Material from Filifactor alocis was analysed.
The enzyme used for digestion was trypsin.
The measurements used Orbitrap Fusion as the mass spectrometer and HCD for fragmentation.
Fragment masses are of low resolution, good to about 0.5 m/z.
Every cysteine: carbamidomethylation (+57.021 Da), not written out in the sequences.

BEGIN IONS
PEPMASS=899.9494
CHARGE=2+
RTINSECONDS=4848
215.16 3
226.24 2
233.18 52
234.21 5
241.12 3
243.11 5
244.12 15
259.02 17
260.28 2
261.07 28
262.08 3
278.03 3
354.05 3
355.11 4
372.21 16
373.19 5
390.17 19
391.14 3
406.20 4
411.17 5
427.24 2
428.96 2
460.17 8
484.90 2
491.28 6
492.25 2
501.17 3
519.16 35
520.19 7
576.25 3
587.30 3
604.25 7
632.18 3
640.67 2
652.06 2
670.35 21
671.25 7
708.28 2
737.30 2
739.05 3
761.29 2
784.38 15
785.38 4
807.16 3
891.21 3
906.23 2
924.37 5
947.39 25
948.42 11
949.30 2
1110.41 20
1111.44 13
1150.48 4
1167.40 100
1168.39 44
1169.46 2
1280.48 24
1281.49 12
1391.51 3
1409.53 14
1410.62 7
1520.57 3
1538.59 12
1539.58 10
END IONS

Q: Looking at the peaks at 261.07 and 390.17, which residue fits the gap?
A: Here the gap is 129.10, a match for glutamate (E) with its residue mass of 129.04.

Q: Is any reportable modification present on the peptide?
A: Modifications to report: none.

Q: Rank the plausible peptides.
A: FIEEIGYYNPISEPK
Confidence: secure, 99%
Could also be: nothing close

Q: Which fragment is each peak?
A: 244.12 y_2, 460.17 y_4, 670.35 y_6, 784.38 y_7, 947.39 y_8, 1110.41 y_9, 1167.40 y_10, 1280.48 y_11, 261.07 b_2, 390.17 b_3, 519.16 b_4, 632.18 b_5, 355.11 y_3-18, 1150.48 y_10-17, 1391.51 y_12-18, 1520.57 y_13-18, 243.11 b_2-18, 372.21 b_3-18, 501.17 b_4-18, 233.18 a_2, 491.28 a_4, 604.25 a_5, 1409.53 y_12 or b_12-17, 1538.59 y_13 or b_13-17, 391.14 b_3 isotope, 520.19 b_4 isotope, 785.38 y_7 isotope, 948.42 y_8 isotope, 1168.39 y_10 isotope, 1281.49 y_11 isotope

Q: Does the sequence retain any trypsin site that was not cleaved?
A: No site was missed.

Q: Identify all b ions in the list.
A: b2, b3, b4 and b5.